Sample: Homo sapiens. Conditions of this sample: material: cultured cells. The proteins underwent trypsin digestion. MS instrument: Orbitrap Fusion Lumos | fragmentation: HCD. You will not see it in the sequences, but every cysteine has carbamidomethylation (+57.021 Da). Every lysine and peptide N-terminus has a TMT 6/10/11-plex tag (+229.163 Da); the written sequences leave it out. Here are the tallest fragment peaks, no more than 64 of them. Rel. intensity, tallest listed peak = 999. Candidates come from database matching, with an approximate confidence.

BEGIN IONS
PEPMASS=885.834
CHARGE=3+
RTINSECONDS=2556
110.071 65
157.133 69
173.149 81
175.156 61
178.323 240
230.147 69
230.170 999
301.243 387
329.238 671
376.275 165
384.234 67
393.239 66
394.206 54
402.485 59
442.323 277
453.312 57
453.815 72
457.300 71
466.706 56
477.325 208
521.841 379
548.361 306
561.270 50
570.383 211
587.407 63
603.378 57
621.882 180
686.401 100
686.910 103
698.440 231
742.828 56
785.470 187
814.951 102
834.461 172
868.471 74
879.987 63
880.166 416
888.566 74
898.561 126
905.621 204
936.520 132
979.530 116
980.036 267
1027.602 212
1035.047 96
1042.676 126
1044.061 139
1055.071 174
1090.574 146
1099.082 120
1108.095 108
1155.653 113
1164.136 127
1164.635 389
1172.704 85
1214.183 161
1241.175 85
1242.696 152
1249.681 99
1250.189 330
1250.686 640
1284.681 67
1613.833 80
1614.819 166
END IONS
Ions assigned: y(1) 376.275; y(2) 477.325; y(3) 548.361; y(4) 905.621; y(4)++ 453.312; y(5) 1042.676; y(5)++ 521.841; y(7)++ 621.882; y(8)++ 686.401; y(10)++ 814.951; y(13)++ 979.530; y(16)++ 1164.136; b(1) 329.238; b(2) 442.323; b(3) 570.383; b(4) 698.440; b(5) 785.470; b(6) 898.561; b(7) 1027.602; b(8) 1155.653; b(9) 1284.681; b(12) 1613.833; y(14)-NH3++ 1035.047; y(15)-NH3++ 1099.082; a(1) 301.243; precursor-NH3+++ 880.166; H immonium 110.071; cleaved tag 230.170; y(13)++ isotope 980.036
Candidate sequences:
1. VIQQSLEQEEAEHKATK, very high
Mods: only the fixed ones; Elemental formula: C107[13C]12H198N27[15N]3O37; Explained intensity: 60%; Precursor neutral mass: 2654.480 Da; Residues whose order the peaks leave open: A11-E12